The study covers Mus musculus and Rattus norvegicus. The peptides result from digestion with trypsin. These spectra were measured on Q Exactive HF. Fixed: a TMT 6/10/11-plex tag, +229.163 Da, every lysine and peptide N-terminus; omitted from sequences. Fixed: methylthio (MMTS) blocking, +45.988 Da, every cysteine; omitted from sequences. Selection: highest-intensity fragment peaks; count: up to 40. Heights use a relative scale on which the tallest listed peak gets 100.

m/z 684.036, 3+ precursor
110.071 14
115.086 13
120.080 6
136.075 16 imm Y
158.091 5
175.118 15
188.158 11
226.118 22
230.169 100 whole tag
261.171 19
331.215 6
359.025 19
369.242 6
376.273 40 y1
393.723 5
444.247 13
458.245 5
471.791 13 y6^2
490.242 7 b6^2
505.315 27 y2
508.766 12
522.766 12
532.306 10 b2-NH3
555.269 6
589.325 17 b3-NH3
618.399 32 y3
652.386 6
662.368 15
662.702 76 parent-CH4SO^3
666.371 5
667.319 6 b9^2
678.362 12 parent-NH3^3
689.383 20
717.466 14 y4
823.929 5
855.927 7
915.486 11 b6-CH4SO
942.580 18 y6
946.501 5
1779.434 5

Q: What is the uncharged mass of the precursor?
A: The expression (m/z − 1.00728) × 3 evaluates to 2049.086 Da.

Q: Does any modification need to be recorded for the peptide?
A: Yes, namely oxidation on M5.

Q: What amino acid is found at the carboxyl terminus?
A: That is lysine (K).

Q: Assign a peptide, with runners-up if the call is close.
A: RYGPM[+15.9949]EEPQVIEK (99%)

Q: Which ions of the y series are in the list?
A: y1, y2, y3, y4 and y6.

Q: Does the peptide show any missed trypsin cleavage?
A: 1 in total, after R1.